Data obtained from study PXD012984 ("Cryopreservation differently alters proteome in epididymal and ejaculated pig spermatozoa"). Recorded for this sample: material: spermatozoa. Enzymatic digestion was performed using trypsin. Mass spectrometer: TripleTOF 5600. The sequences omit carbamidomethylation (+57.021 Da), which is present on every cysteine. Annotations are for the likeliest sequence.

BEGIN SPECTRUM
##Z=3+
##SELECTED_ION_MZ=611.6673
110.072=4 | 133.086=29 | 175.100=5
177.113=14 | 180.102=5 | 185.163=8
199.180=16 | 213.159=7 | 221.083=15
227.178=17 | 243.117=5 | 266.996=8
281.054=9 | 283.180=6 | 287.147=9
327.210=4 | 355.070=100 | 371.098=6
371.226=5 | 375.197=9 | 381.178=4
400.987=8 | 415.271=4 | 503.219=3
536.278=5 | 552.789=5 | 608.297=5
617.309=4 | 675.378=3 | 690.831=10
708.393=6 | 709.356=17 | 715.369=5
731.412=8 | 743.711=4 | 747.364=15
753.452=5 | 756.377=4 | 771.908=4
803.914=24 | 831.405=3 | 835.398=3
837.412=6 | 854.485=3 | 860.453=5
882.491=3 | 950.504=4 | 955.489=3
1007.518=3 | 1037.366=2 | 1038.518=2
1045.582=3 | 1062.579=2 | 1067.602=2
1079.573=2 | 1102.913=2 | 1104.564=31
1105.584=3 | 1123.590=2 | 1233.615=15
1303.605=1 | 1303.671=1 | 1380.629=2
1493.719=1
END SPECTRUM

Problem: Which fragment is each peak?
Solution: {"731.412": "y6", "860.453": "y7", "1007.518": "y8", "1104.564": "y9", "552.789": "y9²⁺", "1233.615": "y10", "617.309": "y10²⁺", "1380.629": "y11", "690.831": "y11²⁺", "1493.719": "y12", "747.364": "y12²⁺", "803.914": "y13²⁺", "536.278": "y13³⁺", "227.178": "b2", "608.297": "y10-H2O²⁺", "715.369": "y12-CH4SO²⁺", "199.180": "a2", "503.219": "int. EPFE"}

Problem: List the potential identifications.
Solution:
  LIILM(+15.99)EPFEEALKDR (confident)